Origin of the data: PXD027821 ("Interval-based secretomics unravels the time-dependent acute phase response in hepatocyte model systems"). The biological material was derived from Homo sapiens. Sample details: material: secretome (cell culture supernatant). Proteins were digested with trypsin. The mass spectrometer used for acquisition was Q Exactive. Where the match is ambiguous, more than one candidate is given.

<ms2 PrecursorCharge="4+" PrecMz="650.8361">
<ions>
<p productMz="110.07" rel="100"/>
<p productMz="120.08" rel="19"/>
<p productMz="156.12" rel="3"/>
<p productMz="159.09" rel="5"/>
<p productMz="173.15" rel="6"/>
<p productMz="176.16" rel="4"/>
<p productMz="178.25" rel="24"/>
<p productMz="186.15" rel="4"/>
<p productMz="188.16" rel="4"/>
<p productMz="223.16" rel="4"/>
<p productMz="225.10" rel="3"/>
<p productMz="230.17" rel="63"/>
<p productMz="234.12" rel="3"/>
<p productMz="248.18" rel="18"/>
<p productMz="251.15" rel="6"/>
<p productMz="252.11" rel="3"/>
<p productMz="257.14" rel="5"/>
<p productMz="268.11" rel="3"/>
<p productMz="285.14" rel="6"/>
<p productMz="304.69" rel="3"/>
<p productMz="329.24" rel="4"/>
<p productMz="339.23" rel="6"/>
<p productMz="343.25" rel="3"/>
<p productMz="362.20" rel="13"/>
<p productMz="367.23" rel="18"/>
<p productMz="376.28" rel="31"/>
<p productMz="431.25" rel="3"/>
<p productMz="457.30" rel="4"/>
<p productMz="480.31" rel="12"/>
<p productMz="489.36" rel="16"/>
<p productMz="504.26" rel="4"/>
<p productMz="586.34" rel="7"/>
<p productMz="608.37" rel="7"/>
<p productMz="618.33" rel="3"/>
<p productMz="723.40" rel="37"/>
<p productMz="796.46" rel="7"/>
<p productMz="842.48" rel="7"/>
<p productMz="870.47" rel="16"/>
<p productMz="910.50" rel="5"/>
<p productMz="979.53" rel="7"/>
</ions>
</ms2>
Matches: {"[+229.1629]-HLQDFHLNGFDHNFC[+57.0215]LK[+229.1629]": 0.99}
Mods: a TMT 6/10/11-plex tag on the N-terminus, carbamidomethylation on C15 and a TMT 6/10/11-plex tag on K17
Chemical formula: C113[13C]8H176N30[15N]2O30S
Calculated mass: 2599.3160 Da
Error: -0.3 ppm
Matched intensity: 78%
Bonds covered: 10 of 16
Source protein: Galactose mutarotase (GALM, Q96C23)
Position in protein: 233-249
Protein's organism: Homo sapiens
Measured neutral mass: 2599.315 Da
Order not fixed by the main ion series: L7-H12, F14-C15
Assignments: y1 at 376.28 | y2 at 489.36 | y4 at 796.46 | y5 at 910.50 | b1 at 367.23 | b2 at 480.31 | b3 at 608.37 | b3 2+ at 304.69 | b4 at 723.40 | b4 2+ at 362.20 | b5 at 870.47 | b6 2+ at 504.26 | a1 at 339.23 | a5 at 842.48 | internal HL-CO at 223.16 | internal HL at 251.15 | internal HN at 252.11 | internal FH-CO at 257.14 | internal FH at 285.14 | Imm-H at 110.07 | Imm-F at 120.08 | whole tag at 230.17